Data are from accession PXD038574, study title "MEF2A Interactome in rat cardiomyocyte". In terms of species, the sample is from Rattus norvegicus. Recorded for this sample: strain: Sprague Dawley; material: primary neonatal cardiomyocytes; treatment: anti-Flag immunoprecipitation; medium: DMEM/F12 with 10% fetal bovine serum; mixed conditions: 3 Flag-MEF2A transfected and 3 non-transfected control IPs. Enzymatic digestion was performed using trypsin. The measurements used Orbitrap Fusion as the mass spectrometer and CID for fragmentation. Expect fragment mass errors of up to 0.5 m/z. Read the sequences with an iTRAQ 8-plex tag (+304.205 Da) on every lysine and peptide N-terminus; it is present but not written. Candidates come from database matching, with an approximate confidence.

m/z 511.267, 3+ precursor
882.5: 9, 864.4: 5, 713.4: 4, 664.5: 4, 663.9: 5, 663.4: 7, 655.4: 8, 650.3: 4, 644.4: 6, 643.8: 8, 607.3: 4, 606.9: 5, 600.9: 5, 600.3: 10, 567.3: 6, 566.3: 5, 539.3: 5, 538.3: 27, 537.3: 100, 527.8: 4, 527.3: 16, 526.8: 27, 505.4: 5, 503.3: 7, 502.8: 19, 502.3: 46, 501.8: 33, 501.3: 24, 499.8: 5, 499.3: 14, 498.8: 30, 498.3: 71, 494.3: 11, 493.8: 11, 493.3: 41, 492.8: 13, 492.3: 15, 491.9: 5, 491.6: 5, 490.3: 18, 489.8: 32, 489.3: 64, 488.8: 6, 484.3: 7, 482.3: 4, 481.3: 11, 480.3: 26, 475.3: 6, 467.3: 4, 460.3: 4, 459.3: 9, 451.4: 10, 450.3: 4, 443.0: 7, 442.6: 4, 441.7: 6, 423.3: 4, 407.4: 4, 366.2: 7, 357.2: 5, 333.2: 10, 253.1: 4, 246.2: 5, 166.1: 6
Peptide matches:
1) DFLDSLGFSAR	high
Modifications: only the fixed ones
Molecular formula: C62[13C]7H106N17[15N]O21
Calculated mass: 1530.7985 Da
Intensity explained: 41%
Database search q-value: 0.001
Protein match: Thymidylate synthase (Tyms, P45352)
Taxon: Rattus norvegicus
Observed mass: 1530.779 Da
Residues whose order the peaks leave open: D1-F2, L3-S5, A10-R11
Explained peaks:
  246.2 y(2)
  333.2 y(3)
  480.3 y(4)
  481.3 y(4) iso1
  489.3 b(6)-H2O 2+
  498.3 b(6) 2+
  526.8 b(7) 2+
  537.3 y(5)
  538.3 y(5) iso1
  567.3 b(2)
  600.3 b(8) 2+
  650.3 y(6)
  882.5 b(5)